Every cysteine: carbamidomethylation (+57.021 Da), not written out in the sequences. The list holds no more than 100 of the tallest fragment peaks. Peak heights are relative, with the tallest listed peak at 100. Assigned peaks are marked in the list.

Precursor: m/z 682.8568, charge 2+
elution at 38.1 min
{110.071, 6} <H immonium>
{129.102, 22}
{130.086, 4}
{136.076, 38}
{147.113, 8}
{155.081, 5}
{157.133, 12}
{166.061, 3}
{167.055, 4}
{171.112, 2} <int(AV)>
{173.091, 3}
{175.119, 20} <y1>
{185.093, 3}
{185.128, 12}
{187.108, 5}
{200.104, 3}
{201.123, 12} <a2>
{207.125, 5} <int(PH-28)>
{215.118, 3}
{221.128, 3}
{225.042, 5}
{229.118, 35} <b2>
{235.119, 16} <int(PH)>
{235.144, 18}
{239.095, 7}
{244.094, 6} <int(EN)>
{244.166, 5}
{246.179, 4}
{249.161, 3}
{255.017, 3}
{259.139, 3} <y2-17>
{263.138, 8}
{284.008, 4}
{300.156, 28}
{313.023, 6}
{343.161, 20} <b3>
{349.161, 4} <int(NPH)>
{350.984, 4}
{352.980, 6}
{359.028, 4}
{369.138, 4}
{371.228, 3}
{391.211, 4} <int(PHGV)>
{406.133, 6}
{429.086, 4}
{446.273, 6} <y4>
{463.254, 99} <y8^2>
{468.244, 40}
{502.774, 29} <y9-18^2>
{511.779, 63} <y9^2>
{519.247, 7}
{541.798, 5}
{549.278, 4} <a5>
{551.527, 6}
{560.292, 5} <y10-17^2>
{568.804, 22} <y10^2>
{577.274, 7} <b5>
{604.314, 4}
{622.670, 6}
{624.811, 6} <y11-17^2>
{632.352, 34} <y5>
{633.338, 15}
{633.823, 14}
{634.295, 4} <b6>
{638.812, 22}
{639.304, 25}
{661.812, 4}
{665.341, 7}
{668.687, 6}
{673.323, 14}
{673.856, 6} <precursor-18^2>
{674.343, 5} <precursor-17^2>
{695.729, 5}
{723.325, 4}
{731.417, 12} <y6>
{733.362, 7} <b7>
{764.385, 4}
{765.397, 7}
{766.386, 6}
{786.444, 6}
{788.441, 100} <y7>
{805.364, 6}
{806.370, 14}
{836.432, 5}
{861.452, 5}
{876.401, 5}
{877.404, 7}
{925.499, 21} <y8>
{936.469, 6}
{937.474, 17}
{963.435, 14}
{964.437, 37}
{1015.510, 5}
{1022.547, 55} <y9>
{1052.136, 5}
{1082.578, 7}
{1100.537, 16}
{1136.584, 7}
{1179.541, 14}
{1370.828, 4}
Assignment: VENPHGVWAVTR
Estimated confidence: confident, 99%
Modifications: none | Formula: C61H93N19O17 | Theoretical neutral mass: 1363.6997 Da | Precursor error: -0.5 ppm | Matched intensity: 50% | Bond coverage: 8 of 11 | Observed mass: 1363.699 Da | Residues the ladder does not order: V1-E2, A9-T11

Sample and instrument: Organism(s): Homo sapiens. Fragmentation type: HCD.